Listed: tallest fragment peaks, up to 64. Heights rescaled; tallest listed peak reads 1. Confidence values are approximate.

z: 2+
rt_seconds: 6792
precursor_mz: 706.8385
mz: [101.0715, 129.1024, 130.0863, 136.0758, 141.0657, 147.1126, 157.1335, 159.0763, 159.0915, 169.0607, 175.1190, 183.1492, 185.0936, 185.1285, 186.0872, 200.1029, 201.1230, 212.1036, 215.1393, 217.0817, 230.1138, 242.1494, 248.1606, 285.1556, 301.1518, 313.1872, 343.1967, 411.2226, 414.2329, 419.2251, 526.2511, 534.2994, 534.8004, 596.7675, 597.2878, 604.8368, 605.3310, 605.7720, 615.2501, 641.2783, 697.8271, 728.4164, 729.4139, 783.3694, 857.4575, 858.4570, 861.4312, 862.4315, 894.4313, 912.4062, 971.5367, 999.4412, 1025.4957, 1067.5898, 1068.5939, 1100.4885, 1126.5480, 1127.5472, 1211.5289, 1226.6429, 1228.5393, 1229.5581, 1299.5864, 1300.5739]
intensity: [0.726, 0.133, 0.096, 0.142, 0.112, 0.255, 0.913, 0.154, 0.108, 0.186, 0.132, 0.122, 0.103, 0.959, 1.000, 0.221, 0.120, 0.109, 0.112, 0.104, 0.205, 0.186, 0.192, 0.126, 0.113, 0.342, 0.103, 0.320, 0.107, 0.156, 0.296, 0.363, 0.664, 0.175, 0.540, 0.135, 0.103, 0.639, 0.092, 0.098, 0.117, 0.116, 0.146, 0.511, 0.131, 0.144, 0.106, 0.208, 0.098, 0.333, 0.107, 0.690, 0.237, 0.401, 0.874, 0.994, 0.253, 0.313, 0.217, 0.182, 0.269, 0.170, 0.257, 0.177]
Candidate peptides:
1. IAQTSEWADYTK (prob. 99%)
Modified residues: none | Formula: C63H93N15O22 | Theoretical neutral mass: 1411.6620 Da | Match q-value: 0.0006 | Cleavage: one end was not made by the enzyme | Order not shown by the fragments: none
Identified fragments: 101.0715: imm(Q); 129.1024: y1-H2O; 130.0863: y1-NH3; 136.0758: imm(Y); 147.1126: y1; 157.1335: a2; 159.0915: imm(W); 185.1285: b2; 200.1029: internal AQ; 212.1036: internal QT-H2O; 217.0817: internal SE; 230.1138: internal QT; 248.1606: y2; 301.1518: internal AQT; 313.1872: b3; 411.2226: y3; 414.2329: b4; 526.2511: y4; 597.2878: y5; 605.7720: y10-H2O^2; 697.8271: p-H2O^2; 783.3694: y6; 912.4062: y7; 999.4412: y8; 1100.4885: y9; 1211.5289: y10-NH3; 1228.5393: y10; 1229.5581: y10 isotope; 1299.5864: y11; 1300.5739: y11 isotope

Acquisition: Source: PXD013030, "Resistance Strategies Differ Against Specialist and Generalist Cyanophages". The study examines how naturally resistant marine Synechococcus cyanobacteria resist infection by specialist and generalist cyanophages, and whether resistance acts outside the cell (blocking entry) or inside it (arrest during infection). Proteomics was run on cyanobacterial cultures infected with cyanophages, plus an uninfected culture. The sample: organism: Synechococcus; treatment: cyanophage infection. Protease used: trypsin. Tandem mass spectra were obtained on Q Exactive by means of HCD fragmentation.